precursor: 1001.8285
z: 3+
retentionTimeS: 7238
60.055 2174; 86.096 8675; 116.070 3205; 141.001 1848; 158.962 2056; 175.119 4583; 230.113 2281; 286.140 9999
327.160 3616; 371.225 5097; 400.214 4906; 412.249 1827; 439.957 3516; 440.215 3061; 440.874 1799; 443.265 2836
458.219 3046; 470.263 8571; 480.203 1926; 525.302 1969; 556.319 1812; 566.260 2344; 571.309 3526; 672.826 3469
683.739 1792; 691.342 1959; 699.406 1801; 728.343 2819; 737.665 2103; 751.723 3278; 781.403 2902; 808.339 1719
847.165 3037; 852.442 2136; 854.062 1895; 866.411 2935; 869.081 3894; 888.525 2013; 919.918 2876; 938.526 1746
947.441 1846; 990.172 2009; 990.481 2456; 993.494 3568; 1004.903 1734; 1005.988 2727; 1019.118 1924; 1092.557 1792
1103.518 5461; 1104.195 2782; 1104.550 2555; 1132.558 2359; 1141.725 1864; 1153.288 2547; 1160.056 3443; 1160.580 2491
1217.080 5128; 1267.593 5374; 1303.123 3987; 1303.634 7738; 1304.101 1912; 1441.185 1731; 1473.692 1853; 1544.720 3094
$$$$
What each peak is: 175.119 [y1 +R] | 993.494 [y8] | 1092.557 [y9 +V] | 672.826 [y11++ +HD] | 1473.692 [y12 +E] | 1544.720 [y13 +A] | 1103.518 [y19++] | 1160.056 [y20++ +L] | 1217.080 [y21++ +N] | 1267.593 [y22++ +T] | 1303.123 [y23++ +A] | 286.140 [b3 +IGD] | 470.263 [b5 +LA] | 571.309 [b6 +T] | 1160.580 [b11] | 1005.988 [b19++] | 728.343 [y12-H2O++] | 781.403 [b8-NH3] | 852.442 [b9-NH3] | 947.441 [b18-H2O++] | 400.214 [LATN internal] | 86.096 [imm. L/I] | 1303.634 [y23++ isotope]
ID: IGDLATNLAQYAIDAEHDVYAEVDIQR (0.99)
Elemental formula: C131H203N35O46 | Theoretical neutral mass: 3002.4621 Da | Share of listed intensity explained: 50% | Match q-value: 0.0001 | Protein match: Phosphate-specific transport system accessory protein PhoU (phoU2, I3R763) | Residues: 94-120 | Organism: Haloferax mediterranei | Precursor neutral mass: 3002.464 Da | Order not fixed by the main ion series: I1-D3, A9-Y11, A12-D14, H17-D18, Y20-Q26

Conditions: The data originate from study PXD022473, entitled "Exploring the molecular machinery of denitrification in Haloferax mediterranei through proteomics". The sample material stems from Haloferax mediterranei ATCC 33500. Recorded for this sample: strain: R-4 (ATCC 33500); material: membrane fraction (detergent micelles); genotype: wild type; treatment: anaerobic with 50 mM nitrate (denitrifying); time: 6 days anaerobic incubation; medium: 20% salt water with 0.5% yeast extract; extract: Triton X-100 solubilised membrane proteins; method: reversed-phase peptide LC, positive ESI QTOF, Auto MS/MS. Protein cleavage by trypsin. Fragmentation method: CID.